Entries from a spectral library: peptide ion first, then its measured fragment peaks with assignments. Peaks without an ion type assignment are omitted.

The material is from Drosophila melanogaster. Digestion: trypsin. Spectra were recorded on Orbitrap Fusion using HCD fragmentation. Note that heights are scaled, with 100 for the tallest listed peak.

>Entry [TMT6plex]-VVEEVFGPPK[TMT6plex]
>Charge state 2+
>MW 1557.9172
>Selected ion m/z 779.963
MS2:
(230.170,100)(tag ion) (329.238,47)(b1) (686.392,47)(b4) (627.403,43)(y4) (120.081,42)(F immonium) (376.275,39)(y1) (570.381,36)(y3) (473.328,31)(y2)
(301.244,22)(a1) (785.462,22)(b5) (557.350,19)(b3) (989.549,19)(b7) (932.529,18)(b6) (873.542,16)(y6) (774.472,16)(y5) (1230.695,12)(y9)
(428.308,11)(b2) (658.397,10)(a4) (1131.618,9)(y8)
$$$$
How sure: secure